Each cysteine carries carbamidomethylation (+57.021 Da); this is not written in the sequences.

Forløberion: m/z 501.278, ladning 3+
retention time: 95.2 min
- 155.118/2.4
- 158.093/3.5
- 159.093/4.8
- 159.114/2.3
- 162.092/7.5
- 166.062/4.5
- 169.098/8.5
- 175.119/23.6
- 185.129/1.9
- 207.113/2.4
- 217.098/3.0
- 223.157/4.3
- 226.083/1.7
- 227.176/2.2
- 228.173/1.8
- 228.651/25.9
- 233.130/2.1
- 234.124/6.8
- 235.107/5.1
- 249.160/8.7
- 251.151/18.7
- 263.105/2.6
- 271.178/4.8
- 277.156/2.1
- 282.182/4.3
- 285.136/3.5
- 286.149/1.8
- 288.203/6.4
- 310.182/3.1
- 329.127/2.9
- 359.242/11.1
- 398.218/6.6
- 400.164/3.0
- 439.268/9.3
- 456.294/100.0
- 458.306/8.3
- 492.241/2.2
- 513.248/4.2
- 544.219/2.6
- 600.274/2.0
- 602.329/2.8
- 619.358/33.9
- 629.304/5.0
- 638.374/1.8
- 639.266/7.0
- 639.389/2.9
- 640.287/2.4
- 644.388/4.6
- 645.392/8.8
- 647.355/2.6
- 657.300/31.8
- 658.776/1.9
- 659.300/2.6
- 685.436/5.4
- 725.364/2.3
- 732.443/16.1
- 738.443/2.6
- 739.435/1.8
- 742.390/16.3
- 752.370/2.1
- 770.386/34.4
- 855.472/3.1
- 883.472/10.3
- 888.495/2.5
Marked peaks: y4 at 456.29 | b7 at 770.39 | y5 at 619.36 | b6 at 657.30 | y4(2+) at 228.65 | y1 at 175.12 | b2 at 251.15 | a7 at 742.39 | y6 at 732.44 | y3 at 359.24 | b8 at 883.47 | y4-NH3 at 439.27 | int(LY-CO) at 249.16 | int(PA) at 169.10 | b3 at 398.22 | y2 at 288.20 | int(FD-CO) at 235.11 | a6 at 629.30 | y2-NH3 at 271.18 | a2 at 223.16 | int(PAL) at 282.18 | b4 at 513.25 | y1-NH3 at 158.09 | int(HF) at 285.14 | y5(2+) at 310.18 | a8 at 855.47 | int(HFD) at 400.16 | y5-NH3 at 602.33 | int(FD) at 263.11 | int(IL) at 227.18 | b7-H2O at 752.37 | int(LY) at 277.16 | b5 at 600.27 | int(AL) at 185.13
Proposed sequence: LHFDSGILYPALR (very high)
Modified residues: none
Molecular formula: C71H108N18O18
Calculated mass: 1500.8089 Da
Explained intensity: 80%
Protein match: Glutathione S-transferase 1 (692684, Q86PP4)
Position in protein: 100-112
Precursor neutral mass: 1500.812 Da
Order not shown by the fragments: L1-H2

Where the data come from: The sample derives from Bombyx mori. Sample details: material: whole animal; time: pupa, day 3 post-pupation; stage: pupa. Digestion protease: trypsin. Peptides were fragmented with HCD and the spectra were recorded on Orbitrap Exploris 480.